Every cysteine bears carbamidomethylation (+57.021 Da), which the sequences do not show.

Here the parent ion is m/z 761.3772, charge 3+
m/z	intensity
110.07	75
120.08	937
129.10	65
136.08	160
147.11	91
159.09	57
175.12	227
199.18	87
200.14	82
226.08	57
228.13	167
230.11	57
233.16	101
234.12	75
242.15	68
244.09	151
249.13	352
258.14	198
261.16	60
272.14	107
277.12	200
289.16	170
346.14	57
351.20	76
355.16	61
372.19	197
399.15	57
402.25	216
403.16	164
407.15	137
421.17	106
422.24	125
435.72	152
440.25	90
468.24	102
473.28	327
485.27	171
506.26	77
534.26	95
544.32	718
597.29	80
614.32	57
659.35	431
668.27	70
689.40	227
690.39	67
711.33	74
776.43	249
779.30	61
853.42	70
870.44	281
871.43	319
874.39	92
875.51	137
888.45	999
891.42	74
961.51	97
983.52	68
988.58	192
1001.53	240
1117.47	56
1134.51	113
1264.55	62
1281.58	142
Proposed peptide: SGLNIENYENFIQTDAAINR
How sure: 99%
Competing matches: nothing close
Calculated monoisotopic mass: 2281.0975 Da
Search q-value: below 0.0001
Observed mass: 2281.110 Da
Residues whose order the peaks leave open: S1-L3, N7-Y8, E9-N10, Q13-T14
Ion assignments: 120.08 Imm-F, 136.08 Imm-Y, 175.12 y1+, 200.14 internal-LN-CO, 226.08 internal-EN-H2O, 228.13 internal-LN, 230.11 internal-QT, 233.16 internal-FI-CO, 242.15 internal-IQ, 244.09 internal-EN, 258.14 b3+, 261.16 internal-FI, 272.14 y2-NH3+, 289.16 y2+, 355.16 b4-NH3+, 372.19 b4+, 402.25 y3+, 407.15 internal-ENY, 435.72 y8-H2O++, 468.24 b5-NH3+, 473.28 y4+, 485.27 b5+, 544.32 y5+, 597.29 b6-NH3+, 614.32 b6+, 659.35 y6+, 711.33 b7-NH3+, 870.44 y8-H2O+, 871.43 y8-NH3+, 874.39 b8-NH3+, 888.45 y8+, 891.42 b8+, 983.52 y9-H2O+, 1001.53 y9+, 1117.47 b10-NH3+, 1134.51 b10+, 1264.55 b11-NH3+, 1281.58 b11+

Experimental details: Digestion: trypsin. Instrument: Q Exactive; fragmentation: HCD.